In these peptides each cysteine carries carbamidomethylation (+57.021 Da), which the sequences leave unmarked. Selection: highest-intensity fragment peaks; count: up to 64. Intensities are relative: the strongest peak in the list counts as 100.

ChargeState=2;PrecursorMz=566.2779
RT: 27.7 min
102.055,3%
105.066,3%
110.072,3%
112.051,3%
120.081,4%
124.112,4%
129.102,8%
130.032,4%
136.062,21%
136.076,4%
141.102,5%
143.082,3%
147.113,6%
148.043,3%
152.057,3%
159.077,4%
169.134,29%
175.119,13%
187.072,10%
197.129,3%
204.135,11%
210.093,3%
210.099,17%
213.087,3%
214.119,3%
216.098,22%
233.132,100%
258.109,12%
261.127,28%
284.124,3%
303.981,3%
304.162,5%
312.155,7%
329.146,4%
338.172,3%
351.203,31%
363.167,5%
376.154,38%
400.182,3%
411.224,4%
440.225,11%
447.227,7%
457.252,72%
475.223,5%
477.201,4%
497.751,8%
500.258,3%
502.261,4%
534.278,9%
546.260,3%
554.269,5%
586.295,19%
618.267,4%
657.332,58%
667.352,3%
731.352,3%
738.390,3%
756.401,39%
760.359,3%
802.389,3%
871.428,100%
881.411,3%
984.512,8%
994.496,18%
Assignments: 102.055 = Imm-E, 175.119 = y1, 197.129 = b2-CH4SO, 233.132 = a2, 261.127 = b2, 284.124 = int EPG, 312.155 = b3-CH4SO, 376.154 = b3, 411.224 = b4-CH4SO, 440.225 = y4-NH3, 447.227 = a4, 457.252 = y4, 475.223 = b4, 534.278 = p-CH4SO(2+), 546.260 = b5, 586.295 = y5, 657.332 = y6, 738.390 = y7-H2O, 756.401 = y7, 871.428 = y8, 984.512 = y9
Proposed peptides:
- M(+15.99)IDVAEPGQR (confident)
Molecular formula: C46H78N14O17S; Monoisotopic mass: 1130.5390 Da; Intensity explained: 64%; Backbone bonds with an ion: 7 of 9; Source protein: Pumilio homolog 1 (Pum1, Q80U78); Protein's organism: Mus musculus; Observed mass: 1130.541 Da; Order not fixed by the main ion series: P7-Q9

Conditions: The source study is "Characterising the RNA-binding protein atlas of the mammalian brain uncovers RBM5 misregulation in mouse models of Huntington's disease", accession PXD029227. Sample organism: Mus musculus. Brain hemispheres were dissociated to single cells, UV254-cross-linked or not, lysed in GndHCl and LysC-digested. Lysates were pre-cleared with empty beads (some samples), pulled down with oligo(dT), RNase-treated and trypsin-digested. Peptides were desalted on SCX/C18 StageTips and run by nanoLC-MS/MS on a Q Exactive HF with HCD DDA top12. The sample: material: brain hemisphere dissociated cells; genotype: wild type (R6/2 littermate); treatment: UV cross-linked (254 nm); extract: oligo(dT) pull-down of RNA-bound peptides; method: Q Exactive HF, C18 nanoLC, DDA. The enzyme used for digestion was trypsin. Ion dissociation was performed by HCD.